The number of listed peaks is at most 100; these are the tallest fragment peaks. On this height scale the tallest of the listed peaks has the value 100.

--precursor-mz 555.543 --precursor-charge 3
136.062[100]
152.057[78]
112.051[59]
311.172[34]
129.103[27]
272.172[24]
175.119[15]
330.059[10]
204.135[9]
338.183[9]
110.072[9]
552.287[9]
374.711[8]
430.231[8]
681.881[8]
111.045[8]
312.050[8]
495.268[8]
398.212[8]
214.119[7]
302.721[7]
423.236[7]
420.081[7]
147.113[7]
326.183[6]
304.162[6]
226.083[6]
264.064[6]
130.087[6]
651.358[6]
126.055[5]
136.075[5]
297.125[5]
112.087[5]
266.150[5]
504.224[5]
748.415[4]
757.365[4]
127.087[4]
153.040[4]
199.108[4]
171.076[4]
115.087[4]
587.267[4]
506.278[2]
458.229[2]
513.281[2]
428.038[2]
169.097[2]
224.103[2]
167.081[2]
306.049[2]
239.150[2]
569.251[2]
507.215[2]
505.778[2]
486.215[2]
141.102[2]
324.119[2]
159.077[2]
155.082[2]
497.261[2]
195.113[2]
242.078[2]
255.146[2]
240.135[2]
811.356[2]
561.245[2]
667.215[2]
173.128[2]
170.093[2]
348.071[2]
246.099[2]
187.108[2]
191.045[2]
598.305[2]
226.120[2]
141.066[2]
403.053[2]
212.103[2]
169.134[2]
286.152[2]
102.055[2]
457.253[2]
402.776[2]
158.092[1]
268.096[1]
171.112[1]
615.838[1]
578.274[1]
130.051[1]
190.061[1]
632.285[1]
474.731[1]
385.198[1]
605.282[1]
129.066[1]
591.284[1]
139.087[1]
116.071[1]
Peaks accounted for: 175.119 -> y1, 272.172 -> y2, 297.125 -> y5^2+, 286.152 -> b2, 504.224 -> b4, 158.092 -> y1-17, 255.146 -> y2-17, 398.212 -> y4-98, 495.268 -> y5-98, 552.287 -> y6-98, 486.215 -> b4-18, 587.267 -> b5-18, 102.055 -> imm(E), 112.087 -> imm(R-17)
Proposed sequence: RESMTAGS(+79.97)DGPGS(+79.97)PR
P(correct): 0.70
Not ruled out: RESMT(+79.97)AGSDGPGS(+79.97)PR (confidence 0.20)
Too few site-determining ions to place the modification firmly.
Protein: Uncharacterized protein (NCU05219, V5IP34) | Taxon: Neurospora crassa | Observed mass: 1663.607 Da

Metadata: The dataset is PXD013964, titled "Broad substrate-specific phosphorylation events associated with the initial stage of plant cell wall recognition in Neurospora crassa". The analysed material came from Neurospora crassa. The proteins were cleaved with trypsin. Analysis was carried out on Q Exactive.